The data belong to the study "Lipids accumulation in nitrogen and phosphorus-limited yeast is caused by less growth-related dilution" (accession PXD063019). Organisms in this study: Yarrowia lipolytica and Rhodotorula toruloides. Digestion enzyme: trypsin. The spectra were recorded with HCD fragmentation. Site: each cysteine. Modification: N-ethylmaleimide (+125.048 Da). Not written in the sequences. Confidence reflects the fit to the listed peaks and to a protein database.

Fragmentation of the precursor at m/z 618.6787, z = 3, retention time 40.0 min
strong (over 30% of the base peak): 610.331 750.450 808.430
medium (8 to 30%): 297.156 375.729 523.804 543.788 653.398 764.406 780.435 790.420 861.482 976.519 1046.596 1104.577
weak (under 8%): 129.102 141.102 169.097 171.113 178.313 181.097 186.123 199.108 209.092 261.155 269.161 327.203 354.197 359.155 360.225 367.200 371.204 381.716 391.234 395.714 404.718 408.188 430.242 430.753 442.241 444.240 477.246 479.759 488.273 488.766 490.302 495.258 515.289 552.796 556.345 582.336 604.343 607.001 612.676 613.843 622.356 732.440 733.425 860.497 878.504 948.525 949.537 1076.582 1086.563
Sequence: RVDAPAPTPAQPPPVVNK - near certain, 99%
Chemical formula: C83H136N24O24 | Theoretical neutral mass: 1853.0159 Da | Error: -0.9 ppm | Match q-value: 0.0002 | Precursor neutral mass: 1853.014 Da
Peaks accounted for: 129.10 [y1-H2O] | 141.10 [int AP-CO] | 169.10 [int AP] | 171.11 [int PT-CO] | 181.10 [int PT-H2O] | 199.11 [int PT] | 261.16 [y2] | 297.16 [b6-NH3++] | 327.20 [y6++] | 354.20 [b7++] | 360.23 [y3] | 367.20 [int PAPT] | 371.20 [b3] | 375.73 [y7++] | 391.23 [int PPPV] | 395.71 [b8-H2O++] | 404.72 [b8++] | 442.24 [b4] | 444.24 [b9-H2O++] | 479.76 [b10-H2O++] | 488.77 [b10++] | 490.30 [int PPPVV] | 495.26 [int PTPAQ] | 515.29 [y10-NH3++] | 523.80 [y10++] | 543.79 [b11-H2O++] | 552.80 [b11++] | 556.35 [y5] | 582.34 [a6] | 604.34 [int PPPVVN] | 610.33 [b6] | 612.68 [p-H2O+++] | 613.84 [y12-H2O++] | 653.40 [y6] | 733.43 [y7-NH3] | 750.45 [y7] | 780.44 [a8] | 790.42 [b8-H2O] | 808.43 [b8] | 861.48 [y8-NH3] | 878.50 [y8] | 948.53 [a10] | 949.54 [y9] | 976.52 [b10] | 1046.60 [y10] | 1076.58 [a11] | 1086.56 [b11-H2O] | 1104.58 [b11]